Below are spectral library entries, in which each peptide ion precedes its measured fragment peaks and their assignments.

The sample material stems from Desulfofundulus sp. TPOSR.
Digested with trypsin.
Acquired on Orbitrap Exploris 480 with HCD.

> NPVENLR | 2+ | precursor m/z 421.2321
[531.290,100.0] <y4>
[404.205,74.0]
[630.360,72.9] <y5>
[364.211,63.3] <y6++>
[513.280,52.4] <y4-H2O>
[402.248,37.4] <y3>
[129.103,37.3]
[175.120,33.2] <y1>
[727.417,30.1] <y6>
[169.135,26.0] <int(PV-CO)>
[277.120,23.9]
[288.205,21.0] <y2>
[110.072,20.6]
[614.338,18.2]
[598.337,17.0]
[136.076,16.1]
[713.404,15.8]
[581.323,15.6]
[369.204,15.3]
[207.113,15.1]
[179.119,14.4]
[613.335,14.2] <y5-NH3>
[120.082,14.2]
[294.146,13.5] <b3-NH3>
[104.054,13.0]
[196.062,12.7]
[640.343,11.5]
[412.206,11.5]
[710.367,10.7]
[360.197,10.5]
[184.109,10.0] <a2>
[130.087,9.9]
[612.337,9.7]
[197.130,9.6] <int(PV)>
[501.275,9.4]
[212.104,8.9] <b2>
[336.158,8.5]
[365.682,8.5]
[383.200,8.3]
[235.109,7.5]
[413.966,7.5]
[414.216,7.4]
[195.076,7.3] <b2-NH3>
[496.257,7.3]
[101.072,7.2]
[411.711,7.2]
[319.686,7.1]
[714.396,7.1]
[320.677,7.0]
[199.181,6.6]
[478.195,6.6]
[351.685,6.5]
[147.114,6.1]
[403.192,6.0]
[102.055,5.8] <imm(E)>
[308.163,5.8]
[252.135,5.7]
[385.222,5.7] <y3-NH3>
[395.202,5.7]
[671.353,5.6]
[726.422,5.2]
[311.174,5.2] <b3>
[229.118,5.2] <int(VE)>
[549.292,5.2]
[555.327,5.2]
[223.110,5.0]
[409.711,4.9]
[112.088,4.7] <imm(R-NH3)>
[355.698,4.7] <y6-NH3++>
[452.226,4.7]
[168.067,4.7]
[682.310,4.6]
[181.099,4.4]
[403.710,4.3]
[541.276,4.2]
[712.424,4.2]
[249.126,4.2]
[677.353,4.1]
[355.206,4.0] <y6-H2O++>
[157.135,4.0]
[173.093,3.9]
[669.330,3.9]
[261.092,3.9]
[489.260,3.9]
[226.084,3.7]
[371.235,3.7]
[450.285,3.7]
[185.165,3.7]
[469.251,3.7]
[159.093,3.6]
[470.239,3.6]
[158.093,3.6] <y1-NH3>
[300.170,3.5]
[201.123,3.5] <int(VE-CO)>
[357.170,3.5]
[201.090,3.5]
[155.082,3.3]
[106.486,2.9]
Probability: 99%

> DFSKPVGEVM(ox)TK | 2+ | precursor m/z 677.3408
[876.453,100.0] <y8>
[129.103,91.4] <y1-H2O>
[216.135,63.2] <int(SK)>
[812.454,48.4] <y8-CH4SO>
[645.346,27.0] <precursor-CH4SO++>
[235.108,24.5] <a2>
[263.104,16.3] <b2>
[680.331,16.2] <y6>
[614.328,10.5]
[502.776,10.2] <y9++>
[494.271,10.1] <y4>
[438.731,9.5] <y8++>
[668.823,9.1] <precursor-NH3++>
[350.134,8.8] <b3>
[395.200,8.8] <y3>
[660.332,8.6]
[1091.594,8.4]
[198.125,8.3] <int(SK-H2O)>
[175.120,7.4]
[619.829,7.0] <y11++>
[779.404,6.9] <y7>
[448.231,6.5]
[546.293,5.6] <y10++>
[794.442,5.4]
[110.072,5.1]
[860.419,4.8] <b8>
[565.299,4.6]
[671.651,4.5]
[749.344,4.4]
[616.336,4.3] <y6-CH4SO>
[668.332,4.2] <precursor-H2O++>
[649.385,4.2]
[1004.572,4.1]
[120.081,4.1] <imm(F)>
[921.435,3.9]
[137.764,3.7]
[179.719,3.7]
[647.286,3.6]
[214.083,3.2]
Probability: 99%

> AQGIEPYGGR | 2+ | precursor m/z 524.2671
[848.430,100.0] <y8>
[392.721,89.1]
[549.279,69.3] <y5>
[678.333,55.3]
[687.381,47.5]
[784.434,46.6]
[200.104,33.5] <b2>
[257.125,24.1] <b3>
[129.103,22.8]
[678.851,19.9]
[175.120,19.8] <y1>
[183.077,19.7] <b2-NH3>
[104.053,18.4]
[186.124,17.5]
[237.124,17.3]
[806.454,16.9]
[136.076,16.8] <imm(Y)>
[887.499,16.3]
[572.360,15.2]
[734.883,13.2]
[192.103,12.9]
[484.732,12.0]
[629.317,11.6]
[512.780,11.2]
[110.072,11.1]
[730.352,10.9]
[508.254,9.8]
[416.265,9.8]
[541.293,9.8]
[507.755,9.6]
[791.411,9.6] <y7>
[507.250,8.9]
[479.742,8.7] <y9-H2O++>
[660.310,8.2] <y6-H2O>
[959.468,7.3] <y9-NH3>
[628.819,7.2]
[120.081,7.1]
[265.120,6.8]
[516.320,6.4]
[214.119,6.3]
[645.364,6.2]
[239.115,5.9] <b3-H2O>
[597.838,5.9]
[1081.573,5.8]
[342.216,5.8]
[247.110,5.8]
[761.395,5.7]
[166.049,5.5]
[459.251,5.4]
[242.150,5.2]
[532.247,5.2]
[213.088,5.2]
[833.436,5.2]
[515.763,5.1]
[458.753,5.0]
[403.732,5.0]
[830.478,5.0]
[670.350,4.8]
[131.118,4.7]
[325.188,4.5]
[185.165,4.5]
[240.099,4.3] <b3-NH3>
[383.715,4.2]
[666.652,4.2]
[102.055,4.2] <imm(E)>
[506.758,4.2]
[143.118,4.1]
[275.143,4.1] <y5++>
[195.088,3.8]
[172.109,3.8] <a2>
[403.228,3.8]
[733.383,3.7]
[171.113,3.7]
[167.093,3.7]
[147.113,3.6]
[514.776,3.5]
[452.227,3.5] <y4>
[572.777,3.5]
[588.828,3.4]
[289.163,3.4] <y3>
[720.886,3.2]
[489.246,3.2]
[593.289,3.2]
[434.212,3.1]
[213.161,3.0]
[141.103,3.0]
[202.087,3.0]
[661.300,3.0] <y6-NH3>
[275.103,2.9]
[127.087,2.9]
[726.379,2.9]
[286.151,2.9]
[169.098,2.8]
[155.082,2.8]
[725.876,2.8]
[677.846,2.8]
[444.251,2.7]
[158.093,2.7] <y1-NH3>
[160.080,2.6]
[307.180,2.6]
Probability: 99%

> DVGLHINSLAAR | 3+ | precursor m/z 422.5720
[187.108,100.0] <a2>
[631.355,40.8] <y6>
[744.439,36.9] <y7>
[441.253,33.8] <y8++>
[308.173,29.0] <int(GLH)>
[526.306,27.1] <y10++>
[110.072,26.4] <imm(H)>
[317.195,12.8] <y3>
[175.120,11.8] <y1>
[517.313,11.3] <y5>
[201.124,11.2] <int(SL)>
[603.324,11.2]
[173.130,10.7] <int(SL-CO)>
[290.163,10.6]
[142.087,10.5]
[129.103,9.9]
[143.119,7.8] <int(GL-CO)>
[251.152,7.7] <int(LH)>
[215.104,7.6] <b2>
[223.157,7.5] <int(LH-CO)>
[127.087,7.3]
[508.790,7.0]
[881.497,6.5] <y8>
[717.359,6.0]
[120.081,5.0]
[731.391,4.9] <b7-H2O>
[518.297,4.6]
[866.466,4.5]
[430.278,4.4] <y4>
[616.391,4.2]
[169.098,4.2]
[714.356,4.0]
[633.370,3.8]
[414.717,3.8]
[244.168,3.8]
[497.796,3.3] <y9++>
[169.135,3.3]
[102.055,3.3]
[581.331,3.1]
[710.369,3.1]
[138.069,2.9]
[487.304,2.9]
[727.425,2.8]
[171.114,2.8] <int(GL)>
[674.384,2.7]
[484.256,2.6]
[191.119,2.6]
[433.737,2.5]
[229.122,2.5]
[405.220,2.5]
[170.083,2.5]
[615.394,2.5]
[602.328,2.3]
[432.254,2.3]
[381.882,2.3]
[414.230,2.2]
[115.088,2.2]
[131.119,2.2]
[246.157,2.2] <y2>
[682.017,2.1]
[642.328,2.1]
[533.304,2.1]
[393.257,1.8]
[142.072,1.6]
Probability: 99%